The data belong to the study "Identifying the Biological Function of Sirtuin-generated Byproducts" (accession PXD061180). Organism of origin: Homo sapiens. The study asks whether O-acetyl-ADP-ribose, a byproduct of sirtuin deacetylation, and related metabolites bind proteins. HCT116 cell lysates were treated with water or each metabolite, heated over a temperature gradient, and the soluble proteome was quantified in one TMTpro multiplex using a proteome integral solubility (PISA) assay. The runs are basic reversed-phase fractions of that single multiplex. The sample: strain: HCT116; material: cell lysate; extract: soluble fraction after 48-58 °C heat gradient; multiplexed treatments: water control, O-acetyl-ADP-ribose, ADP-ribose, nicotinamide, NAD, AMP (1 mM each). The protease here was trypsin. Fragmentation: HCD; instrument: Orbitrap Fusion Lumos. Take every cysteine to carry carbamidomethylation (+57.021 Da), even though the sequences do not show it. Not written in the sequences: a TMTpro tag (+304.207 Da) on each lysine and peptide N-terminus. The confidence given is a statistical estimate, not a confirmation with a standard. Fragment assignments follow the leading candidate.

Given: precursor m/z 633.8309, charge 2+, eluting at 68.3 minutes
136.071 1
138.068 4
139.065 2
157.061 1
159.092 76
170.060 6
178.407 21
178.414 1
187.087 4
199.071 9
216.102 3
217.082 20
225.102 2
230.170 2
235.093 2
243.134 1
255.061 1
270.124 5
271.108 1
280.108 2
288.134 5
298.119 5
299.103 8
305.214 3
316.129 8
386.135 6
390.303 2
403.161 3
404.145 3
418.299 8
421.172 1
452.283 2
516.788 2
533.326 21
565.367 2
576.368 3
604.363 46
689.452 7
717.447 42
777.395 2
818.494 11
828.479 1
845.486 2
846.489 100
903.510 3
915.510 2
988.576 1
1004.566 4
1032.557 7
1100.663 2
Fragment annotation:
159.09	immonium W
217.08	y2-H2O+
235.09	y2+
243.13	LE internal
288.13	EW-CO internal
298.12	EW-H2O internal
305.21	cleaved tag
316.13	EW internal
390.30	a1+
403.16	y3-H2O+
418.30	b1+
421.17	y3+
533.33	b2+
576.37	a3+
604.36	b3+
689.45	a4+
717.45	b4+
818.49	a5+
828.48	b5-H2O+
846.49	b5+
Leading candidate: LDALEWES - 0.99
Cleavages seen: 6 of 7
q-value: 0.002
Source protein: Golgi-specific brefeldin A-resistance guanine nucleotide exchange factor 1 (GBF1, Q92538)
Position in protein: 1581-1588